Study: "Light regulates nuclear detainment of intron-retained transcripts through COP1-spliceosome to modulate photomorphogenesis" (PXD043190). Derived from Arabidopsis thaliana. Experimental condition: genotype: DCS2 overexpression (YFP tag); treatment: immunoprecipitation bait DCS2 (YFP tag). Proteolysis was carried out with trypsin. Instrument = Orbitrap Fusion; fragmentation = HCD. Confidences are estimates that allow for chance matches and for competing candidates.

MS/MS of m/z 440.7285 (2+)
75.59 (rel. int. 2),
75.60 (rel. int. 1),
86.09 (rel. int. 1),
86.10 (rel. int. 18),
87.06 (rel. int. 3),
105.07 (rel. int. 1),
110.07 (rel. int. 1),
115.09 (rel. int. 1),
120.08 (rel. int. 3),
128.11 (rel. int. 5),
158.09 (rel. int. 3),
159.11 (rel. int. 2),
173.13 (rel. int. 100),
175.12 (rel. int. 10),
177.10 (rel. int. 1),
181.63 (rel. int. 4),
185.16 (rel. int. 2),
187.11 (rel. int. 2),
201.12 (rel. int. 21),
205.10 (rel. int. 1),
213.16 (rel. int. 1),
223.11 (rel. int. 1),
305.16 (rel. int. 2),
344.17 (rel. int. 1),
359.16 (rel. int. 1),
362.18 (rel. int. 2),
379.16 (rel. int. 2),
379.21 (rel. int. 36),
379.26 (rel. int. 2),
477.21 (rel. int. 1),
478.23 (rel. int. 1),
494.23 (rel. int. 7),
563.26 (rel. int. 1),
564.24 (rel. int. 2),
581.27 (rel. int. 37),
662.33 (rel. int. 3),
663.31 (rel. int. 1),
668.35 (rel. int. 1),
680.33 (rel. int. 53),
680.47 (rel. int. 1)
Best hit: SIVSDGFR
Estimated confidence: high, 99%
Modifications: none | Elemental formula: C38H61N11O13 | Calculated mass: 879.4450 Da | Bonds covered: 5 of 7 | Measured neutral mass: 879.442 Da | Cleavage: one end was not made by the enzyme
Peak annotations:
86.10  immonium L/I
120.08  immonium F
158.09  y1-NH3
159.11  VS-CO internal
173.13  a2
175.12  y1
177.10  GF-CO internal
185.16  IV-CO internal
187.11  VS internal
201.12  b2
205.10  GF internal
213.16  IV internal
305.16  y2-NH3
359.16  VSDG internal
362.18  y3-NH3
379.21  y3
477.21  y4-NH3
494.23  y4
563.26  y5-H2O
564.24  y5-NH3
581.27  y5
662.33  y6-H2O
663.31  y6-NH3
680.33  y6